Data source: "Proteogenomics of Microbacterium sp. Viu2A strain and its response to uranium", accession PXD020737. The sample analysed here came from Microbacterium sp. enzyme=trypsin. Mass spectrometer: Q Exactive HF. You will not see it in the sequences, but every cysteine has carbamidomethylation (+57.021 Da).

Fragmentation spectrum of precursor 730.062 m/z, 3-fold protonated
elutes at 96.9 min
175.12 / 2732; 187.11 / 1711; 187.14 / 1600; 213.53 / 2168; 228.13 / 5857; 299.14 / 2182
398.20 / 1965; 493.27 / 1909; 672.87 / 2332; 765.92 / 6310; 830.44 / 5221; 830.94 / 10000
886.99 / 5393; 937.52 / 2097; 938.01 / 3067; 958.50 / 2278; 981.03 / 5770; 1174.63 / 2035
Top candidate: GAVSTLESVAQAVGGSSATALRR - 90%
Theoretical neutral mass: 2187.1608 Da; Share of listed intensity explained: 80%; Bonds covered: 7 of 22; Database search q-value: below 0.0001
Interpreted peaks:
- 175.12: y1
- 187.11: int VS
- 228.13: b3
- 398.20: b5-18
- 672.87: y14(2+)
- 765.92: y16(2+)
- 830.44: y17(2+)
- 830.94: y17(2+)+i
- 886.99: y18(2+)
- 937.52: y19(2+)
- 958.50: y10-17
- 981.03: y20(2+)